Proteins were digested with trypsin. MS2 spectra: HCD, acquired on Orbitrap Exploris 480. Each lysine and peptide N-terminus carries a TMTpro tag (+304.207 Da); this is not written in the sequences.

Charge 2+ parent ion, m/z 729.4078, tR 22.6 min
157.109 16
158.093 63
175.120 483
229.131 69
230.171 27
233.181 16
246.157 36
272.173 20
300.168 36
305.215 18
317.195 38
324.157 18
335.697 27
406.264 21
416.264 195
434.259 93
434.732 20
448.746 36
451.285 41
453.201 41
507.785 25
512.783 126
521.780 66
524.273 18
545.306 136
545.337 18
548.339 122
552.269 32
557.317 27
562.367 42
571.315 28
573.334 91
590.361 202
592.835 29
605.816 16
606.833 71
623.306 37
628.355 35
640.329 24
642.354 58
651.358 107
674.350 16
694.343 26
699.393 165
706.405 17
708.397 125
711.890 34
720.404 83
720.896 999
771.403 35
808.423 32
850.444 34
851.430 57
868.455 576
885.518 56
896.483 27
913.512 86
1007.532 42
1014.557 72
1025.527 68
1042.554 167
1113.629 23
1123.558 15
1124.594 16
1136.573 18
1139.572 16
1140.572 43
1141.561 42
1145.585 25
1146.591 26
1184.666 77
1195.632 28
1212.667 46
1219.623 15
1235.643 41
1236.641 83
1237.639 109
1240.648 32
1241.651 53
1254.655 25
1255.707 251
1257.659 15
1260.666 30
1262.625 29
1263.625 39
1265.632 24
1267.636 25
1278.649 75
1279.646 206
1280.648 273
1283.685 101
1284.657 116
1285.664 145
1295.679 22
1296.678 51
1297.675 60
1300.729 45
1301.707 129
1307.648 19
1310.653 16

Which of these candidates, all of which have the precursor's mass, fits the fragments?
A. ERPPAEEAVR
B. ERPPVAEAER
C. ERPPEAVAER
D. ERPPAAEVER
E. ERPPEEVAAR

Answer E: ERPPEEVAAR.

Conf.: 99%
Peak identities:
157.11 y_1-H2O
158.09 y_1-NH3
175.12 y_1
229.13 y_2-NH3
246.16 y_2
300.17 y_3-NH3
305.22 intact tag
317.20 y_3
324.16 int PPE
406.26 a_1
416.26 y_4
434.26 b_1
434.73 y_8^2
448.75 b_5-NH3^2
453.20 int PPEE
512.78 y_9^2
521.78 b_6^2
545.31 y_5
552.27 int PPEEV
562.37 a_2
571.32 b_7^2
573.33 b_2-NH3
590.36 b_2
606.83 b_8^2
623.31 int PPEEVA
642.35 b_9^2
674.35 y_6
720.40 parent-H2O^2
720.90 parent-NH3^2
771.40 y_7
850.44 y_8-H2O
851.43 y_8-NH3
868.46 y_8
885.52 a_5
896.48 b_5-NH3
913.51 b_5
1007.53 y_9-NH3
1014.56 a_6
1025.53 b_6-NH3
1042.55 b_6
1124.59 b_7-NH3
1184.67 a_8
1195.63 b_8-NH3
1212.67 b_8